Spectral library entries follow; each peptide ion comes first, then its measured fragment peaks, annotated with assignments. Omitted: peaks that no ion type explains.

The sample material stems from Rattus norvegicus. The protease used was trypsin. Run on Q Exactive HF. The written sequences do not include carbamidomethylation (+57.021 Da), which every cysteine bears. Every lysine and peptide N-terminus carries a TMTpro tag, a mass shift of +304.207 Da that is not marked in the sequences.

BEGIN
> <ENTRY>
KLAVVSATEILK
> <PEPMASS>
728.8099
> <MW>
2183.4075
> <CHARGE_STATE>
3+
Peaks
{305.214, 368} cleaved tag
{451.320, 999} y(1)
{564.404, 631} y(2)
{677.489, 304} y(3)
{737.516, 169} b(1)
{806.531, 180} y(4)
{850.600, 153} b(2)
{907.579, 214} y(5)
{921.639, 552} b(3)
{978.617, 123} y(6)
{992.711, 137} a(4)
{1020.706, 798} b(4)
{1065.648, 238} y(7)
{1119.775, 637} b(5)
{1164.717, 125} y(8)
{1188.796, 142} b(6)-18
{1259.834, 219} b(7)-18
{1277.845, 288} b(7)
{1360.882, 189} b(8)-18
{1378.892, 321} b(8)
{1489.926, 322} b(9)-18
{1507.935, 676} b(9)
{1621.019, 249} b(10)
END
Match probability: 99%

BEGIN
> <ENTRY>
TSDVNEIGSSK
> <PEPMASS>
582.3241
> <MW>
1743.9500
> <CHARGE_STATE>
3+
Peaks
{171.113, 40} IG internal
{214.118, 44} VN internal
{216.098, 38} NE-28 internal
{226.082, 97} NE-18 internal
{244.093, 128} NE internal
{305.214, 134} cleaved tag
{406.262, 87} b(1)
{451.320, 419} y(1)
{493.294, 49} b(2)
{520.341, 38} y(2)-18
{538.352, 229} y(2)
{608.321, 999} b(3)
{625.384, 206} y(3)
{664.395, 141} y(4)-18
{679.394, 66} a(4)
{682.405, 896} y(4)
{707.389, 642} b(4)
{793.436, 44} a(5)
{795.489, 108} y(5)
{821.432, 550} b(5)
{922.480, 122} a(6)
{933.448, 58} b(6)-17
{950.474, 769} b(6)
END
Match probability: 99%

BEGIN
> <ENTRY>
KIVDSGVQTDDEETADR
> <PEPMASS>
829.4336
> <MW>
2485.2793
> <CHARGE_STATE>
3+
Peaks
{175.119, 179} y(1)
{305.214, 24} cleaved tag
{462.230, 59} y(4)
{591.273, 43} y(5)
{720.315, 179} y(6)
{737.516, 66} b(1)
{822.605, 24} a(2)
{835.342, 161} y(7)
{850.600, 74} b(2)
{949.668, 65} b(3)
{950.369, 59} y(8)
{1051.417, 106} y(9)
{1064.695, 207} b(4)
{1151.727, 37} b(5)
{1161.464, 20} y(10)-18
{1162.453, 51} y(10)-17
{1179.474, 82} y(10)
{1278.545, 26} y(11)
{1279.822, 50} a(7)
{1307.818, 126} b(7)
{1335.565, 56} y(12)
{1404.581, 28} y(13)-18
{1422.598, 295} y(13)
{1435.875, 86} b(8)
{1537.624, 104} y(14)
{1636.694, 75} y(15)
{1651.950, 43} b(10)
{1749.778, 65} y(16)
{1766.976, 70} b(11)
{1896.019, 36} b(12)
{2025.067, 26} b(13)
{2486.284, 999} parent
END
Match probability: 99%

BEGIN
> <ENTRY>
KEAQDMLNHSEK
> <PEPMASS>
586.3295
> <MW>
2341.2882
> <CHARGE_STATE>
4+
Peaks
{110.071, 870} imm(H)
{305.214, 135} cleaved tag
{451.320, 293} y(1)
{562.352, 50} y(2)-18
{580.362, 296} y(2)
{667.395, 656} y(3)
{786.443, 102} y(4)-18
{804.454, 294} y(4)
{866.559, 110} b(2)
{901.470, 53} y(5)-17
{918.496, 144} y(5)
{937.596, 87} b(3)
{1065.655, 100} b(4)
{1144.604, 58} y(7)-18
{1180.682, 999} b(5)
{1283.728, 70} a(6)
{1311.723, 570} b(6)
{1396.816, 77} a(7)
{1424.807, 385} b(7)
{1510.856, 76} a(8)
{1538.850, 547} b(8)
{1675.909, 67} b(9)
{2342.298, 206} parent
END
Match probability: 99%